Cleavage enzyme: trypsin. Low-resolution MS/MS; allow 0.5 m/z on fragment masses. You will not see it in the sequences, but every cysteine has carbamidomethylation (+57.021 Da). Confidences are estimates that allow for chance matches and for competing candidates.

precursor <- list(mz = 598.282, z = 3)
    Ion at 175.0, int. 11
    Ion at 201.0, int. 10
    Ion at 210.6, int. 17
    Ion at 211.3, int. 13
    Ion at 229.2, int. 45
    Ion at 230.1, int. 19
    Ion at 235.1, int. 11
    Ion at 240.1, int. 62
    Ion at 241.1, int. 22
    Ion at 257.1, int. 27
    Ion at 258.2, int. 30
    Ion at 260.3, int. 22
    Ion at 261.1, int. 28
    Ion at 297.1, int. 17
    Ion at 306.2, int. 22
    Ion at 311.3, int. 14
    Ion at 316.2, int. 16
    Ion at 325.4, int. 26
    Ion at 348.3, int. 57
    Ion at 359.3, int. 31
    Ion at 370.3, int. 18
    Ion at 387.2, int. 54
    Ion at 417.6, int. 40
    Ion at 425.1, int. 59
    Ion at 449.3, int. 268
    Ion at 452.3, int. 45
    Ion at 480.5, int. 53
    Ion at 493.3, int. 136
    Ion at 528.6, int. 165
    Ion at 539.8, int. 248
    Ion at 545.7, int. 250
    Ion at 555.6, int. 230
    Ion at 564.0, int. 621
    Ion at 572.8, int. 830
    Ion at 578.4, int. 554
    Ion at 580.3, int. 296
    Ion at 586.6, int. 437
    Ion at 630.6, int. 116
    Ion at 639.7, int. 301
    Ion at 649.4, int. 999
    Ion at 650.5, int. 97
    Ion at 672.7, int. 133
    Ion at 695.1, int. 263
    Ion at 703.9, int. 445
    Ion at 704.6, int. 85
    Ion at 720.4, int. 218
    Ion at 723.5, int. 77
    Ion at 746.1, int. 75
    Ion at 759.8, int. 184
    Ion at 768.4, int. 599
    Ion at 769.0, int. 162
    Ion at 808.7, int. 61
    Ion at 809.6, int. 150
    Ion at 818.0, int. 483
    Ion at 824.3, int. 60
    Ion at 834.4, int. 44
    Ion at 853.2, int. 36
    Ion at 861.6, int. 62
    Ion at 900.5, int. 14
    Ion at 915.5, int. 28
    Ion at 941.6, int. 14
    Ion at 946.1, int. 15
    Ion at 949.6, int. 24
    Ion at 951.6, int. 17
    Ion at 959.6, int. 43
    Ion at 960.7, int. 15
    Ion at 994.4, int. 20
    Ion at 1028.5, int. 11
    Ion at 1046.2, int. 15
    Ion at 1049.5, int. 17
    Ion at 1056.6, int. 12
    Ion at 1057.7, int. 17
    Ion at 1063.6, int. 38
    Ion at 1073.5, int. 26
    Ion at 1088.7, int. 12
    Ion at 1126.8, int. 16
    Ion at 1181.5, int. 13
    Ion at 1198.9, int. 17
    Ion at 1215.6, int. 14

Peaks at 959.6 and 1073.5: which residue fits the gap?
The separation is 113.9, consistent with asparagine (N) at residue mass 114.0.

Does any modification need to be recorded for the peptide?
None.

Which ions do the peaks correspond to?
240.1 b3-H2O; 258.2 b3; 261.1 y2; 325.4 y6(2+); 348.3 y3; 359.3 a4; 387.2 b4; 449.3 y4; 480.5 b9(2+); 528.6 b10-H2O(2+); 539.8 y15-H2O(3+); 545.7 y15(3+); 564.0 b11-H2O(2+); 572.8 b11(2+); 578.4 y5; 639.7 y12(2+); 649.4 y6; 650.5 y6+i; 672.7 b13(2+); 695.1 y13-H2O(2+); 703.9 y13(2+); 720.4 y7; 723.5 b14(2+); 759.8 y14-H2O(2+) or y14-NH3(2+); 768.4 y14(2+); 818.0 y15(2+); 834.4 y8; 861.6 y16(2+); 949.6 y9; 959.6 b9; 960.7 b9+i; 1063.6 y10; 1073.5 b10; 1215.6 b12

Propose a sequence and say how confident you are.
ASVEQSKNDNAAETSNK (prob. 99%)

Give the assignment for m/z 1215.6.
m/z 1215.6 is due to b12, that is, the first 12 residues (ASVEQSKNDNAA), charge 1+.

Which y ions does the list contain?
y2, y3, y4, y5, y6, y7, y8, y9, y10, y12, y13, y14, y15 and y16.

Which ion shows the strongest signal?
Ion: y6. m/z: 649.4. Corresponds to the last 6 residues (AETSNK), charge 1+.

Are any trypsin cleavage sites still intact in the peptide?
Number missed: 1, directly after K7.